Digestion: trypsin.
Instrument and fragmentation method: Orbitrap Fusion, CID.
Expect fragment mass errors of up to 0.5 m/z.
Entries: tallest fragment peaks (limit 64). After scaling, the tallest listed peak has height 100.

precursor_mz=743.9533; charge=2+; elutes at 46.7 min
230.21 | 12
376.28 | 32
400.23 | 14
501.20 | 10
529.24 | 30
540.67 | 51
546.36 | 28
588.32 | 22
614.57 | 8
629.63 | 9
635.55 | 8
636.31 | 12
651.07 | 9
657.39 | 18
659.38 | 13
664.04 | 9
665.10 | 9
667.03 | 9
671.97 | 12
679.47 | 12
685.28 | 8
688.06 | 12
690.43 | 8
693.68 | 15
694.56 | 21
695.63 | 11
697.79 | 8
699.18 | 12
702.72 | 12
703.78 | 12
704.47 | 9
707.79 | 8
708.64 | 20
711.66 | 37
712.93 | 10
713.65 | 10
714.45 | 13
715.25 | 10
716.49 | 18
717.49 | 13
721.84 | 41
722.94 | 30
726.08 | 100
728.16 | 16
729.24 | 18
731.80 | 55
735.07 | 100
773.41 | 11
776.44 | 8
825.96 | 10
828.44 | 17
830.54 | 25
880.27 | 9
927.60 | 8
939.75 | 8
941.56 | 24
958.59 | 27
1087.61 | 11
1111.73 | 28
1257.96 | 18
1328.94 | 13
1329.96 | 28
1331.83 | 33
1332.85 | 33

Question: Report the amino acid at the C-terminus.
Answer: Residue: lysine (K).

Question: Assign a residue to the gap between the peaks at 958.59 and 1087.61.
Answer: Difference 129.02, in line with glutamate (E) (residue mass 129.04).

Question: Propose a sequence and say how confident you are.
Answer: [+229.1629]-GLEQGNLK[+42.0106]K[+229.1629]
Chance of being right: 0.99

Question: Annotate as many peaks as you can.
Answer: 376.28 -> y1 +K[+229.1629] | 546.36 -> y2 +K[+42.0106] | 659.38 -> y3 +L | 773.41 -> y4 +N | 830.54 -> y5 +G | 958.59 -> y6 +Q | 1087.61 -> y7 +E | 400.23 -> b2 +[+229.1629]-GL | 529.24 -> b3 +E | 657.39 -> b4 +Q | 714.45 -> b5 +G | 828.44 -> b6 +N | 941.56 -> b7 +L | 1111.73 -> b8 +K[+42.0106] | 735.07 -> prec-H2O²⁺